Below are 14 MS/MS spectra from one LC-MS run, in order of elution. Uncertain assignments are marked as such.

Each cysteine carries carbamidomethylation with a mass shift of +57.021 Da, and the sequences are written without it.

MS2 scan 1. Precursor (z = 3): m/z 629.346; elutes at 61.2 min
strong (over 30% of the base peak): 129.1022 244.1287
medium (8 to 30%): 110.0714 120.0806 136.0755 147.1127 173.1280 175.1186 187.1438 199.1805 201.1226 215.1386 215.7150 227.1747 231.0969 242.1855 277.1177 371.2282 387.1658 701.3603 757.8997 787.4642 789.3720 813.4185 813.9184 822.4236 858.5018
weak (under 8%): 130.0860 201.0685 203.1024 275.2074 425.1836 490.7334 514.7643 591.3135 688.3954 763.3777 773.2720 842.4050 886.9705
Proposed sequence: LKELGYDAHAVNEGLKK isolated at M+1, confident
Modifications: none
Matched peaks: y1-H2O (129.10), y15++ (822.42), imm. Y (136.08), y14++ (757.90), y15-H2O++ M+1 (813.92), y8 (858.50), y1 (147.11), y15-H2O++ (813.42), y13++ (701.36), imm. H (110.07), b3 (371.23), y7 (787.46), b2 (242.19), y2 (275.21), y11++ (591.31), y1-NH3 (130.09), y6 (688.40)

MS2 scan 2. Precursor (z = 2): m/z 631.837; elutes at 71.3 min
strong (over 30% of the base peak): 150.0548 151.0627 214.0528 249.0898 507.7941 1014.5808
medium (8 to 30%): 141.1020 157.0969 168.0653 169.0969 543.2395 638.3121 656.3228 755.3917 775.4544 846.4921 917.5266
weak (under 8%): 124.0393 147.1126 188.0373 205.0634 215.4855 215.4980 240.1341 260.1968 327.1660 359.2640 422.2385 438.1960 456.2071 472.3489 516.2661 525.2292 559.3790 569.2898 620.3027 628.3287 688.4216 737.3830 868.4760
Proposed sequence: unidentified

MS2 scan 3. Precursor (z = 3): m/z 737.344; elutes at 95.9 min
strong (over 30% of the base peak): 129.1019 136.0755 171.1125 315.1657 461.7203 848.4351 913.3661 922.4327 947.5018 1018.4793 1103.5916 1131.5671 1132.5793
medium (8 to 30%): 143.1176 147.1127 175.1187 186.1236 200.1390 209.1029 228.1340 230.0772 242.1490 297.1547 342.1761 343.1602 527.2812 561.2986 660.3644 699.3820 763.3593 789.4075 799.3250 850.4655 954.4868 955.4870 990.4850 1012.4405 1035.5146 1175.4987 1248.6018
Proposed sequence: AHKGDQIGDIYVNYEN[Deamidated]NMK, tentative; or AHKGDQIGDIYVNYENN[Deamidated]MK, doubtful
The fragments leave the site open.
Matched peaks for the first candidate: b10-NH3 (1018.48), imm. Y (136.08), y7 (913.37), y1-H2O (129.10), b9 (922.43), b9++ (461.72), y8 (1012.44), y6 (799.33), b10 (1035.51), y9 (1175.50), y1 (147.11), b2 (209.10)

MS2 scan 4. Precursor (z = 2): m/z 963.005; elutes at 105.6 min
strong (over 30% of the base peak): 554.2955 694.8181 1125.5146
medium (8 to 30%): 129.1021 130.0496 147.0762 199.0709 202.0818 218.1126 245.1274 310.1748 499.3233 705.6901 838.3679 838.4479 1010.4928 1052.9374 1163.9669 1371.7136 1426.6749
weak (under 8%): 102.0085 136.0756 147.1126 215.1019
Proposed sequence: KTAVVSTIN[Deamidated]GDANVPFYK, fairly confident
Modifications: deamidation on N9
Matched peaks: y4 (554.30), y10 (1125.51), y1-H2O (129.10), y13 (1426.67), y9 (1010.49), y7 (838.45), y2 (310.17), b14 (1371.71), internal-PF (245.13), b5 (499.32), y1 (147.11), imm. Y (136.08)

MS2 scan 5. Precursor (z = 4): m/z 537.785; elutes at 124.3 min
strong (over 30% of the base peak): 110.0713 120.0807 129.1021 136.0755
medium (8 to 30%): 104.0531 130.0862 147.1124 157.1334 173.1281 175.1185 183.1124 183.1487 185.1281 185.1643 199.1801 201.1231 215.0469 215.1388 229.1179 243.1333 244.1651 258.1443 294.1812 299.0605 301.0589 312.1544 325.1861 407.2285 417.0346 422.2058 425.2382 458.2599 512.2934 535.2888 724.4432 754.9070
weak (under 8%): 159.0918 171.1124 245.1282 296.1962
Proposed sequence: TDKIILIHN[Deamidated]GYVNMIM[Oxidation]QK, tentative; or TDKIILIHNGYVN[Deamidated]MIM[Oxidation]QK, doubtful
The fragments leave the site open.
Matched peaks for the first candidate: y1-H2O (129.10), imm. Y (136.08), imm. H (110.07), y1 (147.11), y3 (422.21), y1-NH3 (130.09), y2-NH3 (258.14), y4 (535.29), b4 (458.26), imm. M (104.05)

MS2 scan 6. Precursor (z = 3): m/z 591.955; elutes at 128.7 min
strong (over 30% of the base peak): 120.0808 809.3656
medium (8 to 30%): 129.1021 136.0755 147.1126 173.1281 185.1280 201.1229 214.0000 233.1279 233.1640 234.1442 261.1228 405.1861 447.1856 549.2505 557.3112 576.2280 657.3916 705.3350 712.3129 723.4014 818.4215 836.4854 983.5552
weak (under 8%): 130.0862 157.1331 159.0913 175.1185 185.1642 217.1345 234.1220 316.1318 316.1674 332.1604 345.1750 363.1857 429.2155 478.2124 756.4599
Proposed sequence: NFKPSMLFPYADT[Formyl]SK, fairly confident; or NFKPSMLFPYADTS[Formyl]K, doubtful
The fragments leave the site open.
Modifications: formylation on T13
Matched peaks for the first candidate: imm. F (120.08), y7 (809.37), y6 (712.31), y5 (549.25), y1-H2O (129.10), imm. Y (136.08), y7++ (405.19), b7 (818.42), b6 (705.34), internal-PY-CO (233.13), y2 (234.14), internal-PYAD (447.19), y1 (147.11), internal-PY (261.12), internal-PYADT[Formyl] (576.23), y4 (478.21), y1-NH3 (130.09), internal-PSML (429.22), internal-SML (332.16), a2 (234.12), internal-PSM (316.13), y3-H2O (345.18), y3 (363.19)

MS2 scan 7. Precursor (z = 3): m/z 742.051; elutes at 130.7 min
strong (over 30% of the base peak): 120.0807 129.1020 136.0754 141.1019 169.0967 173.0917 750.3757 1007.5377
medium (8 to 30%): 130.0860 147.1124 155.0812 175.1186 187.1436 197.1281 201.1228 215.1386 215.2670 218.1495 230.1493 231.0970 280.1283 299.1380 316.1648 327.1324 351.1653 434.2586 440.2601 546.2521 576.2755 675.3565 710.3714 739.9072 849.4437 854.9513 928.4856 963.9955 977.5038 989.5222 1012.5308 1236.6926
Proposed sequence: no peptide assigned

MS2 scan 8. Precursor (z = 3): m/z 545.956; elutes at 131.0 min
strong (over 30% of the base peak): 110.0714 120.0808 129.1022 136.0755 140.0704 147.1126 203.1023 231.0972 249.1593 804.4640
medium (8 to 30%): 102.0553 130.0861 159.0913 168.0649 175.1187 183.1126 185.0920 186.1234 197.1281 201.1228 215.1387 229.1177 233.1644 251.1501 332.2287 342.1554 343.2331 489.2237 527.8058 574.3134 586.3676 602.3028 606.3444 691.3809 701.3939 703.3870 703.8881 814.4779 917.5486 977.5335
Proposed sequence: TQ[Deamidated]FGFHLIMLDGKK, confident
Modifications: deamidation on Q2
Matched peaks: a2 (203.10), imm. F (120.08), y1-H2O (129.10), b2 (231.10), y1 (147.11), imm. H (110.07), y7 (804.46), internal-LD-CO (201.12), y8 (917.55), y3 (332.23), y1-NH3 (130.09), y12++ M+1 (703.89), y6 (691.38), y12++ (703.39), y9++ (527.81), internal-LD (229.12), internal-FGFH (489.22), internal-HL (251.15), internal-GK (186.12), internal-GFH (342.16)

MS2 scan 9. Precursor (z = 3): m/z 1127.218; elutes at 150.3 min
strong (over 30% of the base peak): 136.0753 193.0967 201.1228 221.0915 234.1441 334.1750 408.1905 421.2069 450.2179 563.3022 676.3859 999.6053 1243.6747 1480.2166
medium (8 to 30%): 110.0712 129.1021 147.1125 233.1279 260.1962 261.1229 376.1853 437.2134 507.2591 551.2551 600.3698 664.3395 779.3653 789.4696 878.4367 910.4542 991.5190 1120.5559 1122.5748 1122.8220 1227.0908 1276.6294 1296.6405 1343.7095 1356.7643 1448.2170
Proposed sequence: no confident match

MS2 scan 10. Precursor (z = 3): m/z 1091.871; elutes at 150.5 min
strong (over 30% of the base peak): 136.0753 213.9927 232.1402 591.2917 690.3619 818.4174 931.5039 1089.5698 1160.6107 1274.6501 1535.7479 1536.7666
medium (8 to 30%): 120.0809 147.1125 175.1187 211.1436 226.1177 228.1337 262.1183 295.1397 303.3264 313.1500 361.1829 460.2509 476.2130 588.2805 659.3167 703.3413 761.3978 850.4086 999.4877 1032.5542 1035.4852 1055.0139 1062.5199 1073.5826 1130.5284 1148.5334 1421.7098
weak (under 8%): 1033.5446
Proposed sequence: M[Oxidation]GAQLAAGTTVMPGASYINFNAGTLGAVMVEGR isolated at M+2, confident
Modifications: oxidation on M1
Matched peaks: y8 (818.42), y11 (1089.57), y12 (1160.61), y5 (591.29), y13 (1274.65), y9 (931.50), imm. Y (136.08), y2 (232.14), y6 (690.36), b12 (1148.53), y3 (361.18), b11-H2O (999.49), b7 (659.32), b6 (588.28), y21++ (1062.52), y14 (1421.71), b12-H2O (1130.53), imm. F (120.08), y1 (175.12), y4 (460.25), y10 (1032.55), y7 (761.40), internal-PGAS (313.15), internal-PGA (226.12), internal-NF (262.12), internal-PGASY (476.21), internal-IN (228.13)

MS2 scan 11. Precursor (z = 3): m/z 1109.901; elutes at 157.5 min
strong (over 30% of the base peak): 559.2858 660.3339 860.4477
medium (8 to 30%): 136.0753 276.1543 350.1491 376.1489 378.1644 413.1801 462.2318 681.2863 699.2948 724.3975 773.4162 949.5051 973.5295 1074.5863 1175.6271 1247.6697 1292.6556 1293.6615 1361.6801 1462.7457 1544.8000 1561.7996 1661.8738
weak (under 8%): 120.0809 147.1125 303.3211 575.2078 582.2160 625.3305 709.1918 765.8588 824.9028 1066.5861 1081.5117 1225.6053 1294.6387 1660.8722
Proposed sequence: VDYYGTPTALNQVGSVVVTDATTISITPWEK isolated at M+2, confident
Modifications: none
Matched peaks: y4 (559.29), y5 (660.33), y7 (860.45), imm. Y (136.08), b6 (699.29), y13 (1462.75), b6-H2O (681.29), y9 (1074.59), y10 (1175.63), y8 (973.53), b3 (378.16), y14 (1561.80), y3 (462.23), y12 (1361.68), y2 (276.15), y6 (773.42), y15 M+1 (1661.87), internal-PWE (413.18), y1 (147.11), b10 (1081.51), y15 (1660.87), internal-PTALNQ (625.33)

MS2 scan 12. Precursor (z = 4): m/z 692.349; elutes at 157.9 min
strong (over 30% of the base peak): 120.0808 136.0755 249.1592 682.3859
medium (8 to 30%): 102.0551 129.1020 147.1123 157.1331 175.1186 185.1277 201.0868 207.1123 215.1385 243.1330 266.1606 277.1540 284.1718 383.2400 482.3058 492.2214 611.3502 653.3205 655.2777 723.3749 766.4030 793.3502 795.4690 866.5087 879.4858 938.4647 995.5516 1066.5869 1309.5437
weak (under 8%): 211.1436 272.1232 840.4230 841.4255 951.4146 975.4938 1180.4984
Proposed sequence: YLEYNM[Oxidation]VHGFSVELAEALAEVVHK isolated at M+2, fairly confident
Modifications: oxidation on M6
Matched peaks: imm. Y (136.08), a2 (249.16), y6 (682.39), imm. F (120.08), y7 (795.47), y2 (284.17), b2 (277.15), y8 (866.51), y9 (995.55), internal-AE (201.09), y5 (611.35), y2-H2O (266.16), y3 (383.24), b13++ (793.35), y1-H2O (129.10), internal-LE-CO (215.14), internal-LA (185.13), internal-LA-CO (157.13), y4 (482.31), y1 (147.11), y10 (1066.59), internal-LE (243.13), imm. E (102.06), internal-AEA (272.12)

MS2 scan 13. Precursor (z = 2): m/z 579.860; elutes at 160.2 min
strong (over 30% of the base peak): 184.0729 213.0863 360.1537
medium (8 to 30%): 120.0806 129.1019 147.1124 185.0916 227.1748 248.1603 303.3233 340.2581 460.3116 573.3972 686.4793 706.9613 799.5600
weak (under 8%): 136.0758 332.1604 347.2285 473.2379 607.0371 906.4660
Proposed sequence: [Delta:H(2)C(2)]-EGFILLLVTK, fairly confident
Modifications: an acetaldehyde adduct on the N-terminus
Matched peaks: b2 (213.09), b3 (360.15), a2 (185.09), y6 (686.48), internal-ILL (340.26), internal-IL (227.17), y2 (248.16), y7 (799.56), imm. F (120.08), y4 (460.31), y5 (573.40), y1 (147.11), y1-H2O (129.10), a3 (332.16), y3 (347.23), b4 (473.24)

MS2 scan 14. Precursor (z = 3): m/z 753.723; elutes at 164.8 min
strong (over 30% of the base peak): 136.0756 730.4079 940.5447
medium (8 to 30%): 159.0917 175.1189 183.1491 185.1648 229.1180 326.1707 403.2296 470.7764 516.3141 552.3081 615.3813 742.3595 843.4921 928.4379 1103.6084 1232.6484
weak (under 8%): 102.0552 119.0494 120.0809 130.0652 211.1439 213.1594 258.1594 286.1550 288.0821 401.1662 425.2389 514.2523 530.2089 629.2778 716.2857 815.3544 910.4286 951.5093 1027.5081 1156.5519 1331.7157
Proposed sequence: unidentified

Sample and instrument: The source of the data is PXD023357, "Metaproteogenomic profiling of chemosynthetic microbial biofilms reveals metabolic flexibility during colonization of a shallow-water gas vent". Proteins extracted in Laemmli buffer with DTT, sonication, 95 °C, then urea; SDS-PAGE in-gel tryptic digest; label-free nanoLC-MS/MS on C18 with Q Exactive HF, data-dependent top-20 HCD; X!Tandem search against metagenomes. Sample details: organism: microbial mat metagenome (Epsilon- and Gammaproteobacteria); material: filamentous microbial biofilm; setting: shallow-water marine gas vent, about 3 m depth; extract: total protein, Laemmli buffer and urea, in-gel trypsin digest; method: label-free nanoLC-MS/MS, C18, Q Exactive HF, data-dependent acquisition. Digested with trypsin.